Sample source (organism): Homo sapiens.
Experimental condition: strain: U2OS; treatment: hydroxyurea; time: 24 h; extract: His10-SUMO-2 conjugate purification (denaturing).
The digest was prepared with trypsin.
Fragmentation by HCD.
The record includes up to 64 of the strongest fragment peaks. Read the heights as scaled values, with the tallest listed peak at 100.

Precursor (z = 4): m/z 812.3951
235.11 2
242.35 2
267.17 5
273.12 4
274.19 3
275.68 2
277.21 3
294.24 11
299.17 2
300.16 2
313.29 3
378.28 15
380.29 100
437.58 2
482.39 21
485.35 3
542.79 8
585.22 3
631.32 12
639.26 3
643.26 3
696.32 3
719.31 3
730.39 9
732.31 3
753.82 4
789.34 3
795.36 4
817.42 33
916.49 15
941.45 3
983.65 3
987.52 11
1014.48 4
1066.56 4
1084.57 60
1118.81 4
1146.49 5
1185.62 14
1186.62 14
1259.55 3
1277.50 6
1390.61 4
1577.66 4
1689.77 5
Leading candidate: FSDNYYRAEMIDALANSVTPAVSVNNEVR as its M+1 isotope
Confidence: 0.90
Also possible: none found
From protein: Transcription initiation factor TFIID subunit 2 (TAF2, Q6P1X5)
Fragment assignments:
b2	235.11
int(ANS)	273.12
y2	274.19
int(LAN)	299.17
int(IDA)	300.16
y10++	542.79
y5	631.32
b10++	639.26
y6	730.39
y7	817.42
y8	916.49
y9	987.52
y10-H2O	1066.56
y10	1084.57
b9	1146.49
y11	1185.62
y11 13C	1186.62
b11	1390.61
b14	1689.77